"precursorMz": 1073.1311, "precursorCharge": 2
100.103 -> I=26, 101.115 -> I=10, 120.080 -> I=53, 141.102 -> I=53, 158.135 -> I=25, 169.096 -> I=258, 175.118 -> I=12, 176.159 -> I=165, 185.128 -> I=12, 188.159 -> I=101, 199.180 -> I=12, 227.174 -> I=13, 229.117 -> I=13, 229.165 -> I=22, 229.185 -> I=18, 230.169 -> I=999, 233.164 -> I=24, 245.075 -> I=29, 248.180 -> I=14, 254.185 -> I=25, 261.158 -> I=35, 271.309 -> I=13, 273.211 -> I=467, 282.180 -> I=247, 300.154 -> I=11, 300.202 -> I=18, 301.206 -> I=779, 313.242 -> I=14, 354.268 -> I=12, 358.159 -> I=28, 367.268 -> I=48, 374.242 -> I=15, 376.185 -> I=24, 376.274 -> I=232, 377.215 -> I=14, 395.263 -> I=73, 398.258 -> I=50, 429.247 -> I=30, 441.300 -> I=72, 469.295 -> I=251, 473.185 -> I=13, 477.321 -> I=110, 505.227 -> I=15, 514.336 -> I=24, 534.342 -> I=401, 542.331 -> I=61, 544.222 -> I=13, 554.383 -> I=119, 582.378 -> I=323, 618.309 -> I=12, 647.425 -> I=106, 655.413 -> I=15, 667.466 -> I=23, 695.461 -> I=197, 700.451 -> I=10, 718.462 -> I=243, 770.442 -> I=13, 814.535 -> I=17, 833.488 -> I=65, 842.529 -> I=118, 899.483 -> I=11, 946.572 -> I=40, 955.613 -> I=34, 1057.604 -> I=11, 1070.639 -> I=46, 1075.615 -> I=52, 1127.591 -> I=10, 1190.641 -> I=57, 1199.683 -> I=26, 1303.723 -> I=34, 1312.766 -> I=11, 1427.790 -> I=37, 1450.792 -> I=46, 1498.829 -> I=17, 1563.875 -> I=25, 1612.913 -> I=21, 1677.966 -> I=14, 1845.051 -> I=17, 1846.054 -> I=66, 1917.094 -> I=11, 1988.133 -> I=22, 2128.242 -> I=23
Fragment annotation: y1 at 376.274; y2 at 477.321; y3 at 534.342; y4 at 647.425; y5 at 718.462; y6 at 833.488; y7 at 946.572; y8 at 1075.615; y9 at 1190.641; y10 at 1303.723; y11 at 1450.792; y12 at 1563.875; y15 at 1845.051; b1 at 301.206; b2 at 398.258; b3 at 469.295; b4 at 582.378; b5 at 695.461; b6 at 842.529; b7 at 955.613; b8 at 1070.639; b9 at 1199.683; b10 at 1312.766; b11 at 1427.790; b12 at 1498.829; y5-H2O at 700.451; y8-H2O at 1057.604; a1 at 273.211; a3 at 441.300; a4 at 554.383; a5 at 667.466; a6 at 814.535; int PA-CO at 141.102; int PA at 169.096; int AI at 185.128; int II-CO at 199.180; int II at 227.174; int ID at 229.117; int IF-CO at 233.164; int DE at 245.075; int IF at 261.158; int PAI at 282.180; int LDA at 300.154; int IDE at 358.159; int IIF at 374.242; int FID at 376.185; int PAII at 395.263; int DELD at 473.185; int FIDE at 505.227; int PAIIF at 542.331; int PAIIFI at 655.413; imm(F) at 120.080; tag ion at 230.169
Likeliest peptide: [+229.1629]-APAIIFIDELDAIGTK[+229.1629]
Estimated confidence: 99%
Formula: C94[13C]8H167N19[15N]2O28
Calculated monoisotopic mass: 2144.2499 Da
Mass error: -1.0 ppm
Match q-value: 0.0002
Protein match: AAA+ ATPase domain-containing protein (NEMVEDRAFT_v1g244951, A7SFP4)
Location: 268-283
Order not fixed by the main ion series: none

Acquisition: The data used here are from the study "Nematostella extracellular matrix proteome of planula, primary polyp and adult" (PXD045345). The biological source of the sample is Nematostella vectensis. Experimental condition: material: decellularized mesoglea (extracellular matrix). Proteins were cut into peptides with trypsin. The instrument used was Q Exactive.